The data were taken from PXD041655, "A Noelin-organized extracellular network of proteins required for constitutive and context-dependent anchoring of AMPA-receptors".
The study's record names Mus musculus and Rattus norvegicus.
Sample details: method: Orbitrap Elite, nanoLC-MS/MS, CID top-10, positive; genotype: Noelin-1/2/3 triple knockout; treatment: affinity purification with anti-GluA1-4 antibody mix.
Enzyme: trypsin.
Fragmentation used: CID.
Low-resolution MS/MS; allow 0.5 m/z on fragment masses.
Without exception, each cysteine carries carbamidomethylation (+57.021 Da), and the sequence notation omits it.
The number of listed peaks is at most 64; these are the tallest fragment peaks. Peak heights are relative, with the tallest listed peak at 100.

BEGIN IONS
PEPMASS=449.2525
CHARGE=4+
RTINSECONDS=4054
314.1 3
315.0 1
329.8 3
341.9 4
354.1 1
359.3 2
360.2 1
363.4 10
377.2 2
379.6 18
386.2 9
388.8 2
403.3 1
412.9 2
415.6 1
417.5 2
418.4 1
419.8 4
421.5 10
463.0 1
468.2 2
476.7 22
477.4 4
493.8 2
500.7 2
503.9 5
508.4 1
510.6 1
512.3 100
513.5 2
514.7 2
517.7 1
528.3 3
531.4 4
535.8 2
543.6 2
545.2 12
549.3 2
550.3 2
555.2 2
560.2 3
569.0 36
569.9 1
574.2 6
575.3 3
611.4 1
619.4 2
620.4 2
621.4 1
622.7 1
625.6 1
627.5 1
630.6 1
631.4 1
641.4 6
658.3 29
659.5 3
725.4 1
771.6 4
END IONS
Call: MALDNLLANLPQAKPGK
Estimated confidence: high
Molecular formula: C79H136N22O23S; Order not shown by the fragments: M1-N5, P11-K17
Explained peaks:
ion	m/z
y7++	363.4
y8++	419.8
y9++	476.7
y10++	512.3
y11++	569.0
y11+++	379.6
b5+	545.2
b6+	658.3
b7+	771.6
b7++	386.2
b6+ 13C	659.5